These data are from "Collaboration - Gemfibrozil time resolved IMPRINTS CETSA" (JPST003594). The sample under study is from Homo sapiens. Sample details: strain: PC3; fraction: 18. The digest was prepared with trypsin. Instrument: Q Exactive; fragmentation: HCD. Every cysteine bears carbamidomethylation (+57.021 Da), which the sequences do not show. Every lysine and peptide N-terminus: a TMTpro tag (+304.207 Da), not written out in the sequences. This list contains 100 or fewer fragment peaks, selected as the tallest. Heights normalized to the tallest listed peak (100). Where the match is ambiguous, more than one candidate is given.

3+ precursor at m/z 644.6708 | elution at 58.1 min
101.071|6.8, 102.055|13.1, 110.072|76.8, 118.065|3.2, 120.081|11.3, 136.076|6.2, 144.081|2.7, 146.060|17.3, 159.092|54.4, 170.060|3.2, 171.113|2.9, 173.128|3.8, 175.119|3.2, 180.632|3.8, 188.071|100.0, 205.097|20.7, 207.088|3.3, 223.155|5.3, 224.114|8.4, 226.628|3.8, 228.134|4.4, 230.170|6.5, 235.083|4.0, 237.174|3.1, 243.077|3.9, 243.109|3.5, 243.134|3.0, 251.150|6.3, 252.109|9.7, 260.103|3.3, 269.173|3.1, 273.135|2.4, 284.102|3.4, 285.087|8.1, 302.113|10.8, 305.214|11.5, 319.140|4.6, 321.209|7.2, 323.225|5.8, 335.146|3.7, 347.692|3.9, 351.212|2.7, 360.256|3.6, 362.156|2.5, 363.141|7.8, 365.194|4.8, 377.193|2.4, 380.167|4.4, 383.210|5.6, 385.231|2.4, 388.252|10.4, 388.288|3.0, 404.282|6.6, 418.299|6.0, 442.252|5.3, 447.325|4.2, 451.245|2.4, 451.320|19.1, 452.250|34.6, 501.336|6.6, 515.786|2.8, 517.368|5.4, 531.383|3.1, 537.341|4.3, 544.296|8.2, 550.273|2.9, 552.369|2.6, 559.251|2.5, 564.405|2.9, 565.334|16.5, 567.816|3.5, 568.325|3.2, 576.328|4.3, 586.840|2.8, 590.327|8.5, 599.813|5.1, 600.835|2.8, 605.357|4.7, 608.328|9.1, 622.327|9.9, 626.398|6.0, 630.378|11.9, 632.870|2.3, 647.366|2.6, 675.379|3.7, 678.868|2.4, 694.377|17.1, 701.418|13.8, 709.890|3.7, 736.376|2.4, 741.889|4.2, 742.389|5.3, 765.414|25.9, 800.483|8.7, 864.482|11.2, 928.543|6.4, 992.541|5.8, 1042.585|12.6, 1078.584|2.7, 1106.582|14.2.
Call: M[Oxidation]IEAVQNHIGSLNW
Posterior probability: 99%
Formula: C79[13C]7H135N21[15N]2O25S | Mass error: +0.5 ppm | Cleavages seen: 11 of 13 | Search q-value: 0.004 | Organism: Homo sapiens | Neutral mass: 1930.991 Da | Termini: one end was not made by the enzyme | Order taken from the database: G10-L12
Peak labels:
y(1) 205.10
y(2) 319.14
b(1) 452.25
b(2) 565.33
b(3) 694.38
b(4) 765.41
b(5) 864.48
b(6) 992.54
b(7) 1106.58
b(8)++ 622.33
b(9)++ 678.87
y(2)-NH3 302.11
y(5)-NH3 559.25
b(2)-CH4SO 501.34
b(3)-CH4SO 630.38
b(4)-CH4SO 701.42
b(5)-CH4SO 800.48
b(6)-CH4SO 928.54
b(7)-CH4SO 1042.59
b(11)-H2O++ 741.89
a(2) 537.34
a(7) 1078.58
internal NHI 365.19
internal QNH 380.17
Q immonium 101.07
E immonium 102.06
H immonium 110.07
W immonium 159.09
intact tag 305.21
b(11)-H2O++ isotope 742.39